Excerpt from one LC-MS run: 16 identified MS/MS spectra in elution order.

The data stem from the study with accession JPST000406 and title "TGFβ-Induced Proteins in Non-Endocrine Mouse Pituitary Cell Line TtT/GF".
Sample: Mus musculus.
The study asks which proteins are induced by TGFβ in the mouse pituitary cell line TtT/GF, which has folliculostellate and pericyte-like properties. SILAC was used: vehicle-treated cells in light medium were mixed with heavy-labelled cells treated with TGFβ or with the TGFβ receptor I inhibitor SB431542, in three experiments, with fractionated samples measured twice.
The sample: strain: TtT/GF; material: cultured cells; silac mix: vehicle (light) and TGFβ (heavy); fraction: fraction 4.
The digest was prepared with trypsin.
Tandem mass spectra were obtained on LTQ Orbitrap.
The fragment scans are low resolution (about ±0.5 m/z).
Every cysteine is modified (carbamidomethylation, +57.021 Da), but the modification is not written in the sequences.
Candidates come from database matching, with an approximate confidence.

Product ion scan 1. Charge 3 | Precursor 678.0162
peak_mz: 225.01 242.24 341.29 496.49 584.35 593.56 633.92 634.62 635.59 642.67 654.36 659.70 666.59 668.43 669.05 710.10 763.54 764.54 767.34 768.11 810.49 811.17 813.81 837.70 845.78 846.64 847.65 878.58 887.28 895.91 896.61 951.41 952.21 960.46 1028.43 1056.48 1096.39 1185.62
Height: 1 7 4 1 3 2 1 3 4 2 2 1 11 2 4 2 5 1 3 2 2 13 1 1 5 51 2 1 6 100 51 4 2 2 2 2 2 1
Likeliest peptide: LQVASDENYK(+6)DPTNLQGK(+6) [0.99]
Cleavages seen: 7 of 17 | From protein: Spectrin alpha chain, non-erythrocytic 1 (Sptan1, P16546) | Stretches of unproven order: L1-Q2, E7-D11, T13-K18
Marked peaks:
b2: 242.24
b3: 341.29
b11^2: 635.59
y6: 666.59
y12^2: 710.10
y7: 763.54
y7 M+1: 764.54
y13^2: 767.34
y14^2: 811.17
y15^2: 846.64
y16^2: 895.91

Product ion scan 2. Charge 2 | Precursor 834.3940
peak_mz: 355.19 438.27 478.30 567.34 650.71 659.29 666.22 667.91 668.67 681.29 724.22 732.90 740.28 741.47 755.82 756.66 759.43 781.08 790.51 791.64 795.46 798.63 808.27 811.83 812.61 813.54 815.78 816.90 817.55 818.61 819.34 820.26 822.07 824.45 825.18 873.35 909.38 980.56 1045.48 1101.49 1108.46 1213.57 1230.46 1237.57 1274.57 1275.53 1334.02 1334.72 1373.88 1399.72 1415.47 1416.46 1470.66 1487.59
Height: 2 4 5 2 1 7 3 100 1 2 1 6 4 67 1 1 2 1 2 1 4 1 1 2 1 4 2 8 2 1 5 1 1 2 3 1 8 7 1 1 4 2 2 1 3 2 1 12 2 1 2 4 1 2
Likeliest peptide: SVFPEQANNNEWAR(+6) [0.99]
Cleavages seen: 9 of 13 | From protein: 26S proteasome non-ATPase regulatory subunit 3 (Psmd3, P14685) | Stretches of unproven order: S1-V2, P4-E5, N10-E11, A13-R14
Marked peaks:
y3: 438.27
y11^2: 667.91
y5: 681.29
y12^2: 741.47
y6: 795.46
y7: 909.38
y8: 980.56
y9: 1108.46
b11: 1230.46
y11: 1334.72
b12: 1416.46

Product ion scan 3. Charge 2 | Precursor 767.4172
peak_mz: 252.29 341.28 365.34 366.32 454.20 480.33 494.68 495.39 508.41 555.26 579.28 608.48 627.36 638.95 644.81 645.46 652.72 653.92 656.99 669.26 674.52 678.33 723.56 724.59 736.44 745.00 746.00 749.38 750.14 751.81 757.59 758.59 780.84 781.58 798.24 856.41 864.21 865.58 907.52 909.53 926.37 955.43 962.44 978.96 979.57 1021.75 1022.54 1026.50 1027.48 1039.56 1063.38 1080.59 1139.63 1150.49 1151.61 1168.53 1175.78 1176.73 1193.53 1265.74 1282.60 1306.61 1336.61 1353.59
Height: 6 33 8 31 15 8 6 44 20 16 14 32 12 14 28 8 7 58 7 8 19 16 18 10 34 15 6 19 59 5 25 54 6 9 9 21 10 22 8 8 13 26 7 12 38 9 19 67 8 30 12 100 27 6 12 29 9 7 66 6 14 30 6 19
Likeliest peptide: NILLTNEQLENAR(+6) [0.99]
Cleavages seen: 11 of 12 | From protein: Sideroflexin-1 (Sfxn1, Q99JR1) | Stretches of unproven order: N1-I2
Marked peaks:
y2: 252.29
b3: 341.28
y3: 366.32
b4: 454.20
y4: 495.39
b5: 555.26
y5: 608.48
y11^2: 653.92
b6: 669.26
y6: 736.44
parent-H2O^2: 758.59
b7-NH3: 781.58
b7: 798.24
y7: 865.58
b8-NH3: 909.53
b8: 926.37
y8-NH3: 962.44
y8: 979.57
b9-H2O: 1021.75
b9-NH3: 1022.54
b9: 1039.56
y9: 1080.59
b10-H2O: 1150.49
b10-NH3: 1151.61
b10: 1168.53
y10: 1193.53
b11-NH3: 1265.74
b11: 1282.60
y11: 1306.61
b12-NH3: 1336.61
b12: 1353.59

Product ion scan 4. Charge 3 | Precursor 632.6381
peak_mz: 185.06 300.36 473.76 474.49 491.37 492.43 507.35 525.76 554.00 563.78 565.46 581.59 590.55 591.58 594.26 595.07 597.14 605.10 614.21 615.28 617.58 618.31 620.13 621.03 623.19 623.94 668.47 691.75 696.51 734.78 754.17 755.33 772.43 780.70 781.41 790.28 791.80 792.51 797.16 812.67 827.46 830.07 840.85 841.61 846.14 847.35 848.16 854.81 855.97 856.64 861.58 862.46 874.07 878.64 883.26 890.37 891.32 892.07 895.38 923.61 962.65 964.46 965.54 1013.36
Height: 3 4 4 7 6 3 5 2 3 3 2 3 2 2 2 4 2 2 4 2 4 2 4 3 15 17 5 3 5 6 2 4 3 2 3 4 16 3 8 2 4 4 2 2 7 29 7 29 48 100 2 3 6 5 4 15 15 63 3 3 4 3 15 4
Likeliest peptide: IAENNDLLWMDYHQK(+6) [0.99]
Cleavages seen: 6 of 14 | From protein: Myc box-dependent-interacting protein 1 (Bin1, O08539) | Stretches of unproven order: N5-L7, W9-K15
Marked peaks:
b2: 185.06
y7^2: 507.35
y8^2: 563.78
y11^2: 734.78
y12^2: 791.80
y13-H2O^2: 847.35
y13^2: 856.64
y14^2: 892.07
y7: 1013.36

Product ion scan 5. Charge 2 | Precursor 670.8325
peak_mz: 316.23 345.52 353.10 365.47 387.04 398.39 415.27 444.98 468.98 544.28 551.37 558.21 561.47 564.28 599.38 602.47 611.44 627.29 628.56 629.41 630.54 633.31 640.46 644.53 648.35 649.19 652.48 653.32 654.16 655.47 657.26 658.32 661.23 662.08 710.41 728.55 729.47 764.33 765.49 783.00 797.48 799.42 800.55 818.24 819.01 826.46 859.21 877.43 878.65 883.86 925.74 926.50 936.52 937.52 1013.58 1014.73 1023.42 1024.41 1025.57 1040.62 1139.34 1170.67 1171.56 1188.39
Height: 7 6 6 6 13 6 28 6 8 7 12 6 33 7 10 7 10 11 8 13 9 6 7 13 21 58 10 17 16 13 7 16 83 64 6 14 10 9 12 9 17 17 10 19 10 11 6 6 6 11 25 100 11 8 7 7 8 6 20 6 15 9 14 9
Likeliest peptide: SNNVEMDWVLK(+6) [0.99]
Cleavages seen: 6 of 10 | From protein: Heterogeneous nuclear ribonucleoprotein H (Hnrnph1, O35737) | Stretches of unproven order: M6-D7, V9-K11
Marked peaks:
b3: 316.23
y3: 365.47
b4: 415.27
b5: 544.28
y4: 551.37
y9-H2O^2: 561.47
y10^2: 627.29
b6-H2O: 657.26
b6-NH3: 658.32
y6: 797.48
y7: 926.50
y8: 1025.57
b10-NH3: 1171.56

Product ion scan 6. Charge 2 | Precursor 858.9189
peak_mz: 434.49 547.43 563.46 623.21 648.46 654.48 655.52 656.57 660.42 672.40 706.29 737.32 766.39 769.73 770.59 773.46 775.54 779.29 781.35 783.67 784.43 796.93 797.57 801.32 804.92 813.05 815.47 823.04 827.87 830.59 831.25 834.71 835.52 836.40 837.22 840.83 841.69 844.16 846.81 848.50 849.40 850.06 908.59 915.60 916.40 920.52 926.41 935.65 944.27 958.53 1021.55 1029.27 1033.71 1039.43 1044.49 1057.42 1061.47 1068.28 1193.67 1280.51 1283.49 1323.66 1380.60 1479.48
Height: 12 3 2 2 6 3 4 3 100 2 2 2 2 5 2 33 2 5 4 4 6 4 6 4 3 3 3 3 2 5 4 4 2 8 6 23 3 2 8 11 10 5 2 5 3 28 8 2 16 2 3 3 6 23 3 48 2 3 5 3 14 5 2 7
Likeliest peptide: SGEYSCIFLPEPVGR(+6) [0.99]
Cleavages seen: 9 of 14 | From protein: Basigin (Bsg, P18572) | Stretches of unproven order: G2-S5, V13-R15
Marked peaks:
y4: 434.49
y5: 563.46
y6: 660.42
y7: 773.46
b7-H2O: 779.29
y14^2: 815.47
y8: 920.52
b8-H2O: 926.41
b8: 944.27
y9: 1033.71
b9-H2O: 1039.43
b9: 1057.42
y10: 1193.67
b11: 1283.49
b12: 1380.60

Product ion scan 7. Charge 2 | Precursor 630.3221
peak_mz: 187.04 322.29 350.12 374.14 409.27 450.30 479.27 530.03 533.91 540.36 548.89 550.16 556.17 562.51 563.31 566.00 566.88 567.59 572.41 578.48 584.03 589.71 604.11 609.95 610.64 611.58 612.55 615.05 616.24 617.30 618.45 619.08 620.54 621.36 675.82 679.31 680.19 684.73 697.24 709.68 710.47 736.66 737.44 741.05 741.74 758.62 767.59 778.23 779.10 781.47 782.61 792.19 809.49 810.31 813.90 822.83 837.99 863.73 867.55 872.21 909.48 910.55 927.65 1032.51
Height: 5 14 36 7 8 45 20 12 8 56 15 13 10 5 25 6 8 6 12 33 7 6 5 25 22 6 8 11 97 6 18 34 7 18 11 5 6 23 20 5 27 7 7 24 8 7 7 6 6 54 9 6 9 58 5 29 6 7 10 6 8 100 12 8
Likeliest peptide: YWEAFLPEAK(+6) [0.99]
Cleavages seen: 6 of 9 | Stretches of unproven order: P7-K10
Marked peaks:
a2: 322.29
b2: 350.12
y4: 450.30
b3: 479.27
y9^2: 548.89
b4: 550.16
y5: 563.31
parent-H2O^2: 621.36
b5-H2O: 679.31
b5: 697.24
y6: 710.47
y7: 781.47
y7 M+1: 782.61
b6: 810.31
y8: 910.55

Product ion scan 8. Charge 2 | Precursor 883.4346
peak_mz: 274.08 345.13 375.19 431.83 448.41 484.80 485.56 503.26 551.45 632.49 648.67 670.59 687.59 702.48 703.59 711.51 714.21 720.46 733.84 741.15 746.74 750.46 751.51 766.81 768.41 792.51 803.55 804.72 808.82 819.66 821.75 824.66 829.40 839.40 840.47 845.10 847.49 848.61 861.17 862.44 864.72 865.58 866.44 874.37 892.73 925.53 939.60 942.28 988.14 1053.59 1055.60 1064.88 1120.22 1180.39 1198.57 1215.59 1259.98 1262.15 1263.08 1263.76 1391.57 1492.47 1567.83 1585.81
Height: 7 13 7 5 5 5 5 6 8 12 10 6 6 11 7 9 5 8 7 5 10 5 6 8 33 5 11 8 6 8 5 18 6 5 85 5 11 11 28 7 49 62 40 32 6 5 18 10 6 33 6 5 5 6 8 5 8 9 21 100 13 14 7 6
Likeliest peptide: CLTQPLNDLCQELR(+6) [0.99]
Cleavages seen: 10 of 13 | From protein: Retinoic acid early-inducible protein 1-epsilon (Raet1e, Q9CZQ6) | Stretches of unproven order: P5-L6, Q11-L13
Marked peaks:
b2: 274.08
b3: 375.19
b4: 503.26
y4: 551.45
y10^2: 632.49
y5: 711.51
y13^2: 803.55
y6: 824.66
parent-H2O^2: 874.37
b8-NH3: 925.53
y7: 939.60
b8: 942.28
y8: 1053.59
b9: 1055.60
b10-NH3: 1198.57
b10: 1215.59
y10: 1263.76
y11: 1391.57
b13-H2O: 1567.83
b13: 1585.81

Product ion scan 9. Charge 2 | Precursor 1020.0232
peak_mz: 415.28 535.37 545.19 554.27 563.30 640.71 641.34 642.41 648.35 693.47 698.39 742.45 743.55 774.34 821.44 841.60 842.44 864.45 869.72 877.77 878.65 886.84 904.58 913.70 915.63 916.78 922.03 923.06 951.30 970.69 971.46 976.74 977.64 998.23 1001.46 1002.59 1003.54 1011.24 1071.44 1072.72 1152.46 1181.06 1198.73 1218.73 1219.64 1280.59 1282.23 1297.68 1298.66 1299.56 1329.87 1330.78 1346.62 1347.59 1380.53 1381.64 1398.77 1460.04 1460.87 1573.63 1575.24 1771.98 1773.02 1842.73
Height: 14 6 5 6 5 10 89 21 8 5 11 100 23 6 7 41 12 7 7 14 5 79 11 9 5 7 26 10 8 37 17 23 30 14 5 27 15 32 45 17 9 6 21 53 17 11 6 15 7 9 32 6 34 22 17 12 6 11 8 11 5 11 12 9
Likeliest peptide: VPAPTNLQFTEVTPESFR(+6) [0.99]
Cleavages seen: 11 of 17 | From protein: Collagen alpha-1(XII) chain (Col12a1, Q60847) | Stretches of unproven order: V1-P2, P4-T5, T10-E11, P14-E15, S16-R18
Marked peaks:
y3: 415.28
b6-NH3: 563.30
y5: 641.34
y5 M+1: 642.41
b7: 693.47
y6: 742.45
y6 M+1: 743.55
b8: 821.44
y7: 841.60
y7 M+1: 842.44
y15^2: 886.84
y16^2: 922.03
y8 or y17^2: 970.69
parent-H2O^2: 1011.24
y9: 1071.44
b11: 1198.73
y10: 1218.73
y10 M+1: 1219.64
b12-NH3: 1280.59
b12: 1297.68
b12 M+1: 1298.66
y11: 1346.62
y11 M+1: 1347.59
b13: 1398.77
y12: 1460.04
y12 M+1: 1460.87
y13: 1573.63
y15: 1771.98
y15 M+1: 1773.02

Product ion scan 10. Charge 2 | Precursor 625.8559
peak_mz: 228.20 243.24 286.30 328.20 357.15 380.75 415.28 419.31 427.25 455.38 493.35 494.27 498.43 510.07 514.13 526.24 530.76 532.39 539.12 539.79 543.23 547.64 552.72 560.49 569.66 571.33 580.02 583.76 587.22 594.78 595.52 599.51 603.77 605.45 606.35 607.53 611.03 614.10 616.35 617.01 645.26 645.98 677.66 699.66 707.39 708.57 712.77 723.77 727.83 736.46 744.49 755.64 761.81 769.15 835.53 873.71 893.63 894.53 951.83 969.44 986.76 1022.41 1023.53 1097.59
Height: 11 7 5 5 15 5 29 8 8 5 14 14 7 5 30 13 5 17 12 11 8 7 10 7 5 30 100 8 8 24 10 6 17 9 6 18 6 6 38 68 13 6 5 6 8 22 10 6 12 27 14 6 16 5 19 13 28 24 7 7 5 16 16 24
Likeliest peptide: INEWLTLVEK(+6) [0.99]
Cleavages seen: 5 of 9 | From protein: Cytoplasmic dynein 1 heavy chain 1 (Dync1h1, Q9JHU4) | Stretches of unproven order: I1-N2, L5-T6, L7-V8, E9-K10
Marked peaks:
b2: 228.20
b3: 357.15
y4: 494.27
b4-NH3: 526.24
b4: 543.23
parent-H2O^2: 617.01
y6: 708.57
y7: 894.53
b8: 969.44
y8: 1023.53

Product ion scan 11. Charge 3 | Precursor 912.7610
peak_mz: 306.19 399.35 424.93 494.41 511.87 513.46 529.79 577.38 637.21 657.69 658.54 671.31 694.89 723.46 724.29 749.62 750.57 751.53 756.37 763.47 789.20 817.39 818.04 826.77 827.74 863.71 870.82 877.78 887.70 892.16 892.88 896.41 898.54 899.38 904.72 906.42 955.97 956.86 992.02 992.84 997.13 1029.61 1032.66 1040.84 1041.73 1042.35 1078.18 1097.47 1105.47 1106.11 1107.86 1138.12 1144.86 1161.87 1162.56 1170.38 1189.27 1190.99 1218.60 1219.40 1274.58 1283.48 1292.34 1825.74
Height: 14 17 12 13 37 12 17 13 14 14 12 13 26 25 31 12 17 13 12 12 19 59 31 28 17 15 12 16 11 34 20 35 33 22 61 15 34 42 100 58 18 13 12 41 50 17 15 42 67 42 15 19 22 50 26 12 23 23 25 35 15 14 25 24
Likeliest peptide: TAELLQVANYGMGGQYEPHFDFSR(+6) [0.90]
Cleavages seen: 7 of 23 | From protein: Prolyl 4-hydroxylase subunit alpha-2 (P4ha2, Q60716) | Stretches of unproven order: T1-L5, V7-A8, N9-Y10, G13-E17, P18-R24
Marked peaks:
y12^2: 723.46
y13^2: 789.20
y14^2: 817.39
b17-H2O^2: 904.72
y16^2: 955.97
y18^2: 1040.84
y19^2: 1105.47
y20^2 or b21^2: 1161.87
b17: 1825.74

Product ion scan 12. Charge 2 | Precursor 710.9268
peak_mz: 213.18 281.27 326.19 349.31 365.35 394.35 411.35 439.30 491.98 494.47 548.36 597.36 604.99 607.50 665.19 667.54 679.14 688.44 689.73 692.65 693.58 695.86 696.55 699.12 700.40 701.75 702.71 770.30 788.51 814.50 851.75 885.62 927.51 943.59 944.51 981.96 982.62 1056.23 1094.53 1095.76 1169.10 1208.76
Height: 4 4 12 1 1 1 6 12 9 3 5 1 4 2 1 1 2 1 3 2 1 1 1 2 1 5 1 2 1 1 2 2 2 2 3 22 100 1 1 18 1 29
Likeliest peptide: IVILPDYLEIAR(+6) [0.99]
Cleavages seen: 6 of 11 | From protein: Ubiquitin carboxyl-terminal hydrolase 5 (Usp5, P56399) | Stretches of unproven order: I1-V2, D6-L8, I10-R12
Marked peaks:
b2: 213.18
b3: 326.19
y3: 365.35
a4: 411.35
b4: 439.30
y8^2: 491.98
y4: 494.47
y9^2: 548.36
y10^2: 604.99
y7: 885.62
y8: 982.62
y9: 1095.76
y10: 1208.76

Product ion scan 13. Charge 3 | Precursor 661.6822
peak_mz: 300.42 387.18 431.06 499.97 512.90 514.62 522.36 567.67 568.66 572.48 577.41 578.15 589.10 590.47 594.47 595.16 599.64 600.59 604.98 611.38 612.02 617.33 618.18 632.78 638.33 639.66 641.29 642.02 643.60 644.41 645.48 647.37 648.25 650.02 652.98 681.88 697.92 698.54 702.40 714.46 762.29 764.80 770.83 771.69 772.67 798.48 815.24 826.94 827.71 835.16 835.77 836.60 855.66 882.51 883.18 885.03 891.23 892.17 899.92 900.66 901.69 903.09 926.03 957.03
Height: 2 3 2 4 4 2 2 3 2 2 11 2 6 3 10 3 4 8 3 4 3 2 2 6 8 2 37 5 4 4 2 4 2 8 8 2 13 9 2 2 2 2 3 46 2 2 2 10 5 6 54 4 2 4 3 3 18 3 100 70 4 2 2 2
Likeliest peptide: ALEQFLQEYFDGNLK(+6)R(+6) [0.99]
Cleavages seen: 7 of 15 | From protein: Protein disulfide-isomerase A3 (Pdia3, P27773) | Stretches of unproven order: A1-L2, Y9-R16
Marked peaks:
y8^2: 512.90
y9^2: 577.41
y14-H2O^3: 594.47
y10^2: 641.29
y11^2: 697.92
y12^2: 771.69
y13^2: 835.77
y14-H2O^2: 891.23
y14^2: 899.92

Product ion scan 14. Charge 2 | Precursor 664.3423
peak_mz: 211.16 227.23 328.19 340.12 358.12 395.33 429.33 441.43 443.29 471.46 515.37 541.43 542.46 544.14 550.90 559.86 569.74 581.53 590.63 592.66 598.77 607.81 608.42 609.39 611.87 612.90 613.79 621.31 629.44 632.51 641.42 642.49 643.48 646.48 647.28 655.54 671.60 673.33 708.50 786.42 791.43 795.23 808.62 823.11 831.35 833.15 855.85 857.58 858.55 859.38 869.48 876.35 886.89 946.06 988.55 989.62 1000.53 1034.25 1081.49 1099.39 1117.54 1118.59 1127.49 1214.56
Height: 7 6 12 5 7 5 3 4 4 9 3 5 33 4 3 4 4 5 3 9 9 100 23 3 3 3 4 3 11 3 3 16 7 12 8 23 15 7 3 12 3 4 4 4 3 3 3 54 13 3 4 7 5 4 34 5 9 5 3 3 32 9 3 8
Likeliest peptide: LPEMWETLFR(+6) [0.99]
Cleavages seen: 8 of 9 | From protein: Proteasome adapter and scaffold protein ECM29 (Ecpas, Q6PDI5) | Stretches of unproven order: F9-R10
Marked peaks:
b2: 211.16
y2: 328.19
b3: 340.12
y6^2: 429.33
y3: 441.43
a4: 443.29
b4: 471.46
y4: 542.46
y9-H2O^2: 598.77
y9^2: 607.81
a5: 629.44
parent-H2O^2: 655.54
y5: 671.60
b6: 786.42
y6: 857.58
y6 M+1: 858.55
b7-H2O: 869.48
y7: 988.55
y7 M+1: 989.62
b8: 1000.53
y8: 1117.54
y8 M+1: 1118.59
y9: 1214.56

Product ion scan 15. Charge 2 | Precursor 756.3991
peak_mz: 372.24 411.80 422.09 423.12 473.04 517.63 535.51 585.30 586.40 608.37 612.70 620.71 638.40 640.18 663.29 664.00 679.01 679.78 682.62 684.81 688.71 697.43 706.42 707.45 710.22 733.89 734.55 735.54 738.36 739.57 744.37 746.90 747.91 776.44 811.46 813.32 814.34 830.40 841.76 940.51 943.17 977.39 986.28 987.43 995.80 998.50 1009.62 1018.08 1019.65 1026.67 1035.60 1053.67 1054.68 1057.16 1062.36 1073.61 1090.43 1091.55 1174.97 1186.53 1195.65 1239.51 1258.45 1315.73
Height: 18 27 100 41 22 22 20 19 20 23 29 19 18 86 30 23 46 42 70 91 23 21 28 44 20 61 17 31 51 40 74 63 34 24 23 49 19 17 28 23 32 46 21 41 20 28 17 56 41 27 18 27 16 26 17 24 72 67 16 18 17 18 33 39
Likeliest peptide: VPELMEMFLPATK(+6) [0.99]
Cleavages seen: 8 of 12 | From protein: AP-1 complex subunit gamma-1 (Ap1g1, P22892) | Stretches of unproven order: V1-P2, M5-E6, P10-A11, T12-K13
Marked peaks:
y4: 422.09
y5: 535.51
y6: 682.62
y7: 813.32
y7 M+1: 814.34
b7: 830.40
b8: 977.39
y9: 1073.61
b9: 1090.43
y10: 1186.53
b11: 1258.45
y11: 1315.73

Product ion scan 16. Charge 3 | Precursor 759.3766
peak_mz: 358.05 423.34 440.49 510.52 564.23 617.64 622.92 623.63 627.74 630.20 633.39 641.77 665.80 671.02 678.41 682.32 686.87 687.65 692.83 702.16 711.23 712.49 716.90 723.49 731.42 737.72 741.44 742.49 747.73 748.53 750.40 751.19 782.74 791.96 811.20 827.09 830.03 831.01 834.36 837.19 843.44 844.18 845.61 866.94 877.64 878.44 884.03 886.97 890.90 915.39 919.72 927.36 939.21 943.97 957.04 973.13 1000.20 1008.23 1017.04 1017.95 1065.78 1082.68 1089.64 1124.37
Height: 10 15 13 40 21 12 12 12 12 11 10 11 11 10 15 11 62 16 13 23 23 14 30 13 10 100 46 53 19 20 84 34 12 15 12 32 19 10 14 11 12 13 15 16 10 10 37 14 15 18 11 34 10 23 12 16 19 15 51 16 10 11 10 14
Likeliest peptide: NFESLSEAFSVASAAAALSQNR(+6) [0.85]
Cleavages seen: 8 of 21 | From protein: Dolichyl-diphosphooligosaccharide--protein glycosyltransferase subunit 2 (Rpn2, Q9DBG6) | Stretches of unproven order: N1-F2, E3-L5, E7-A8, F9-A12, S13-A16, A17-L18, Q20-R22
Marked peaks:
y3: 423.34
y4: 510.52
b12^2: 641.77
b6: 678.41
b16^2: 791.96
y17^2: 843.44
b8: 878.44
b18^2: 884.03
b19^2: 927.36
y20^2: 1008.23